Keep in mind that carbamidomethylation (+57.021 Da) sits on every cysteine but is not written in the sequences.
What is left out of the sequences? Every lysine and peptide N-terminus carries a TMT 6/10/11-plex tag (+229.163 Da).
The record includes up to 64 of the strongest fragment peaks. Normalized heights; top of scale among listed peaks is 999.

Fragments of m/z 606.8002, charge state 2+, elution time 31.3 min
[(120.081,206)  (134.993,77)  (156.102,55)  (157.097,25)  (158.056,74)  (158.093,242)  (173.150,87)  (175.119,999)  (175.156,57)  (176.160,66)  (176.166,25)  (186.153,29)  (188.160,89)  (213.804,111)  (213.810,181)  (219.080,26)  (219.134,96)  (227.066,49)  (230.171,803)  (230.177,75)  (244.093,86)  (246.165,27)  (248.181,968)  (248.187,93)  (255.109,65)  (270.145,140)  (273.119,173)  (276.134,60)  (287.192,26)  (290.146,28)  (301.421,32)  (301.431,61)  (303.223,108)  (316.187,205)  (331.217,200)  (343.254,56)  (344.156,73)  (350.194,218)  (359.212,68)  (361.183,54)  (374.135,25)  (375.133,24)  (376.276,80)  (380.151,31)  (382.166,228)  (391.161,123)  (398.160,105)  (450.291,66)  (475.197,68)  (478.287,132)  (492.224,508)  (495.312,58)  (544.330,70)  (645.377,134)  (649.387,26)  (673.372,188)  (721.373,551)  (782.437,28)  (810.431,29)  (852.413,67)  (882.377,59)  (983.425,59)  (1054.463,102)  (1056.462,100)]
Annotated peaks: 120.081 is immonium F; 158.093 is y1-NH3; 175.119 is y1; 230.171 is whole tag; 273.119 is y2-NH3; 290.146 is y2; 303.223 is a1; 331.217 is b1; 344.156 is y3-NH3; 361.183 is y3; 375.133 is internal-QDM; 391.161 is internal-FQD; 450.291 is a2; 475.197 is y4-NH3; 478.287 is b2; 492.224 is y4; 721.373 is b4; 852.413 is b5; 882.377 is y7
Top candidate: TFQDMADR
How sure: 99%
Other contenders: none found
Molecular formula: C48[13C]4H82N13[15N]O17S | Theoretical neutral mass: 1211.5808 Da | Cleavages seen: 6 of 7 | Protein: Exocyst complex component 4 (Exoc4, O35382) | Position in protein: 767-774 | Order not shown by the fragments: Q3-D4

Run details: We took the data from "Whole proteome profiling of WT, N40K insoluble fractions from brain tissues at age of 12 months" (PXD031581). In terms of species, the sample is from Mus musculus. Conditions of this sample: run type: fraction series; material: hippocampus; time: 12 months of age; extract: RIPA-insoluble fraction (8 M urea, 2% SDS); tmt mix: wild type and N40K transgenic; fraction: 36. The protease used was trypsin. The mass spectrometer used was Q Exactive HF, with HCD as the fragmentation method.